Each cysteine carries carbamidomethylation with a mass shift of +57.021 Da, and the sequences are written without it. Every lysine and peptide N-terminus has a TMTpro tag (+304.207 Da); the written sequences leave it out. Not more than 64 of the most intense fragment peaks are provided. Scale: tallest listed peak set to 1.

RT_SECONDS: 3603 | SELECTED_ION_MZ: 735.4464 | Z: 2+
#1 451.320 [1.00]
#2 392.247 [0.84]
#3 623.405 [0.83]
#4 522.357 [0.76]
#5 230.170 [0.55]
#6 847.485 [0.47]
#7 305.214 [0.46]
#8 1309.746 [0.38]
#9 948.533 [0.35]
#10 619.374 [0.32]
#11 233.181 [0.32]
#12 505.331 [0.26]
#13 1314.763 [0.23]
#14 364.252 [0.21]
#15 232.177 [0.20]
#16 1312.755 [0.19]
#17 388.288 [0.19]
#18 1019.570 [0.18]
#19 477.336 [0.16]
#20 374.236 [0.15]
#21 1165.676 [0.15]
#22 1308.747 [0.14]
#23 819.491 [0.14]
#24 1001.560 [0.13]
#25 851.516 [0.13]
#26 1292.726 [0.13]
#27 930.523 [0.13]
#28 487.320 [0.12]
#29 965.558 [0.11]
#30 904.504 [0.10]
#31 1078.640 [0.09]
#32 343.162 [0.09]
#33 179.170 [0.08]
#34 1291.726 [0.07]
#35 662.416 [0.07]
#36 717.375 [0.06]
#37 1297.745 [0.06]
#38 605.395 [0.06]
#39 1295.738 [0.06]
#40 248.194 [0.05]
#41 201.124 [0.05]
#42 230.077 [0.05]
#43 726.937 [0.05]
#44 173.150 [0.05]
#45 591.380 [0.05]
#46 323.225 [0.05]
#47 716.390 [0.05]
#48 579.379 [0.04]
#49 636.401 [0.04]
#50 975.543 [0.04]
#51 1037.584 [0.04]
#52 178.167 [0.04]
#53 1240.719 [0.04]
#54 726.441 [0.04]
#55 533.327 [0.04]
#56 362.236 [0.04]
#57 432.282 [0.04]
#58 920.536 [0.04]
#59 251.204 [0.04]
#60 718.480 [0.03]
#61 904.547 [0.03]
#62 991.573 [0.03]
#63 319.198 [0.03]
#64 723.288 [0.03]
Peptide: SLDINTAK
Conf.: favoured, 75%
Other candidates: SLDNITAK [outside chance, 15%]
These differ by one swap of neighbours.
Precursor neutral mass: 1468.878 Da
Peak annotations (top candidate): whole tag (305.214) | int. DIN (343.162) | a1+ (364.252) | b1+ (392.247) | y1+ (451.320) | a2+ (477.336) | b2-H2O+ (487.320) | b2+ (505.331) | y2+ (522.357) | y3-H2O+ (605.395) | y3+ (623.405) | p-H2O++ (726.441) | p-NH3++ (726.937) | a5+ (819.491) | b5+ (847.485) | a6+ (920.536) | b6-H2O+ (930.523) | b6+ (948.533) | y6+ (965.558) | a7+ (991.573) | b7-H2O+ (1001.560) | b7+ (1019.570) | y7+ (1078.640)

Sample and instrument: The sample is from Mus musculus. The study looks for mechanisms of therapeutic escape in CRLF2-rearranged Ph-like acute lymphoblastic leukemia patient-derived xenografts treated in vivo with the JAK inhibitor ruxolitinib. Leukemia cells harvested at five treatment timepoints from two xenograft models were combined in one TMT16 phosphoproteomics pool. The pool was fractionated, and each run is one fraction. The sample: run type: fraction series; material: leukemia cells from xenograft; health: CRLF2-rearranged Ph-like B-cell acute lymphoblastic leukemia; treatment: ruxolitinib in vivo; extract: TiO2 phosphopeptide enrichment; mixed channels: ruxolitinib 0, 3, 7, 28, 56 days in two xenograft models; fraction: 13. Proteolytic enzyme: trypsin. Run on Q Exactive HF, fragmented with HCD.